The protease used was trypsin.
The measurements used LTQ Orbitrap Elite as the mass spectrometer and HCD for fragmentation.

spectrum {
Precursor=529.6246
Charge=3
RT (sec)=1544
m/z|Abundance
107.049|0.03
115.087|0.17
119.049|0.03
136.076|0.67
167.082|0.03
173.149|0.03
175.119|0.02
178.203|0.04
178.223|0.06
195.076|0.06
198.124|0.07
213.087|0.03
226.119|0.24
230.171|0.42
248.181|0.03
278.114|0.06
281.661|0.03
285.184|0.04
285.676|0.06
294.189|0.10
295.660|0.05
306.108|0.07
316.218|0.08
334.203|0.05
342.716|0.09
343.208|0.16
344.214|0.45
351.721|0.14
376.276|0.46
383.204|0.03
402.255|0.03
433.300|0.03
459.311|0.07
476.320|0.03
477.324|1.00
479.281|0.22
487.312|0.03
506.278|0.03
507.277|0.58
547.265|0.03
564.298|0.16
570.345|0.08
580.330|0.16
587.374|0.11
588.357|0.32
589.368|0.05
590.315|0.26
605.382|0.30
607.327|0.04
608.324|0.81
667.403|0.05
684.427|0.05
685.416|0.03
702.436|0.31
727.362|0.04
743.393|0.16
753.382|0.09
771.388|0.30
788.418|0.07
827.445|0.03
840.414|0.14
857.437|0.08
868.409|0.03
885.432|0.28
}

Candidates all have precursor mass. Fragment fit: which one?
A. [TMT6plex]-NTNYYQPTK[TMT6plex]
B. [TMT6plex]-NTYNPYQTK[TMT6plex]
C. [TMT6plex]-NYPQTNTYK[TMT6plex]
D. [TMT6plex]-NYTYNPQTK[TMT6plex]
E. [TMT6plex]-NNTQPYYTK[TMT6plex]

D, which is [TMT6plex]-NYTYNPQTK[TMT6plex].

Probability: 99%
Fragment assignments: imm Y = 136.08; internal PQ-28 = 198.12; internal PQ = 226.12; whole tag = 230.17; internal YN = 278.11; y(3)-18^2 = 294.19; a(1) = 316.22; y(4)-18^2 = 342.72; y(4)-17^2 = 343.21; b(1) = 344.21; y(4)^2 = 351.72; y(1) = 376.28; y(2)-18 = 459.31; y(2) = 477.32; a(2) = 479.28; b(2) = 507.28; a(3) = 580.33; y(3)-18 = 587.37; y(3)-17 = 588.36; b(3)-18 = 590.32; y(3) = 605.38; b(3) = 608.32; y(4)-18 = 684.43; y(4) = 702.44; a(4) = 743.39; b(4)-18 = 753.38; b(4) = 771.39; a(5) = 857.44; b(5)-17 = 868.41; b(5) = 885.43